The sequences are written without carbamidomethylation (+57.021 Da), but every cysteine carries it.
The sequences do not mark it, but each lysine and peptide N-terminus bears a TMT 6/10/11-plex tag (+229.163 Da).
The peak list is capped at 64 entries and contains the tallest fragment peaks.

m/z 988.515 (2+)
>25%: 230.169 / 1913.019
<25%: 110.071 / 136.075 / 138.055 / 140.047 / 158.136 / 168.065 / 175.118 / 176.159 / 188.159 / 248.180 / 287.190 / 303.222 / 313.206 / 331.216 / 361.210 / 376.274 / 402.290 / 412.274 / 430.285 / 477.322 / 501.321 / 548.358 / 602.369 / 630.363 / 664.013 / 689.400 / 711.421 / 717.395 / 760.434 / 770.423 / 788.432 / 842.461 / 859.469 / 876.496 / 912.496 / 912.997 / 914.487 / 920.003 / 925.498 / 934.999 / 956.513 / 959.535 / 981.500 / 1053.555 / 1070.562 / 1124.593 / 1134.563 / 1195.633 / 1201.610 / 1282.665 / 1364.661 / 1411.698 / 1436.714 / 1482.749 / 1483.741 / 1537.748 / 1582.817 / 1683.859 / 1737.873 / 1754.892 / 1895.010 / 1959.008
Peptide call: TVAESAAQM[Oxidation]MYATK (confidence 0.99)
Formula: C79[13C]8H144N18[15N]2O27S2 | Cleavages seen: 12 of 13 | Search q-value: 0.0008 | Source protein: Talin (NEMVEDRAFT_v1g159935, A7RL15) | Organism: Nematostella vectensis | Order taken from the database: Q8-M9
Interpreted peaks: 376.274 is y1 +K, 477.322 is y2 +T, 548.358 is y3 +A, 711.421 is y4 +Y, 842.461 is y5 +M, 331.216 is b1 +T, 430.285 is b2 +V, 501.321 is b3 +A, 630.363 is b4 +E, 717.395 is b5 +S, 788.432 is b6 +A, 859.469 is b7 +A, 1134.563 is b9 +QM[Oxidation], 925.498 is y6-CH4SO, 1053.555 is y7-CH4SO, 1124.593 is y8-CH4SO, 1195.633 is y9-CH4SO, 1282.665 is y10-CH4SO, 1411.698 is y11-CH4SO, 1482.749 is y12-CH4SO, 412.274 is b2-H2O, 770.423 is b6-H2O, 1070.562 is b9-CH4SO, 1201.610 is b10-CH4SO, 1364.661 is b11-CH4SO, 303.222 is a1, 402.290 is a2, 602.369 is a4, 689.400 is a5, 760.434 is a6, 956.513 is p-CH4SO++, 136.075 is immonium Y, 230.169 is cleaved tag

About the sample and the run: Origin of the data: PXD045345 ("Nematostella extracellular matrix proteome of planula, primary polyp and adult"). The sample is from Nematostella vectensis. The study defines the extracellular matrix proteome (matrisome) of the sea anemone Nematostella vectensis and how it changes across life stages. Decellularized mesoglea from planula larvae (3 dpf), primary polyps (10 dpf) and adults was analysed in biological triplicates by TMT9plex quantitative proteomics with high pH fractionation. Sample conditions: material: decellularized mesoglea (extracellular matrix). The protease used was trypsin. Acquisition was done on Q Exactive.